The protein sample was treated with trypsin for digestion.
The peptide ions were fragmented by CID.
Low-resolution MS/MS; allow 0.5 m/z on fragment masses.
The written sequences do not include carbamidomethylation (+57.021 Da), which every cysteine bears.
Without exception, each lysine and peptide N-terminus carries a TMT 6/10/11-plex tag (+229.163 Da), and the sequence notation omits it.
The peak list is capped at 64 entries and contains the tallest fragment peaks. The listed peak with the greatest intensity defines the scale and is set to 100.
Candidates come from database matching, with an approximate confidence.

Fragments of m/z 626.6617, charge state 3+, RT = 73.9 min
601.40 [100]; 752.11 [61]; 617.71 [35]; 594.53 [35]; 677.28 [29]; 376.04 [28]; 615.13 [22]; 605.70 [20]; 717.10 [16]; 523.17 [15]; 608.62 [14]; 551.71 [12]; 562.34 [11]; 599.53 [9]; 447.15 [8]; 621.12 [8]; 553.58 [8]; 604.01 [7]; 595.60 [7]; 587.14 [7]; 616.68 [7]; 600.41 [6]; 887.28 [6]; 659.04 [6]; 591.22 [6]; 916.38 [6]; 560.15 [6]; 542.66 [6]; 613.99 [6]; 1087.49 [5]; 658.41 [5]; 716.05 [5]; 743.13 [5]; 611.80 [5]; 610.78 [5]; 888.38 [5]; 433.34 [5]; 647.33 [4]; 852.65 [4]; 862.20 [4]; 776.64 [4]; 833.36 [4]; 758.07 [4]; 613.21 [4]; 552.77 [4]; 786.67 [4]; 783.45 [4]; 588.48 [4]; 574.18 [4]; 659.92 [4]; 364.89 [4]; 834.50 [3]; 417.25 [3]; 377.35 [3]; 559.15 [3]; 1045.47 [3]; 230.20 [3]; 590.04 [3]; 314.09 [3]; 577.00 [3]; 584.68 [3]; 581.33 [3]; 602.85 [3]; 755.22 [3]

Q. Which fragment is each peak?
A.
| m/z | ion |
|---|---|
| 376.04 | y1 |
| 447.15 | y2 |
| 523.17 | b8(2+) |
| 551.71 | b9(2+) |
| 559.15 | b4 |
| 562.34 | y3 |
| 601.40 | b10(2+) |
| 611.80 | y9(2+) |
| 677.28 | y4 |
| 752.11 | b13(2+) |
| 833.36 | y6 |
| 916.38 | b7 |
| 1045.47 | b8 |

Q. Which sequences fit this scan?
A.
1. QGGSPM(ox)IEGVDDAK: 0.99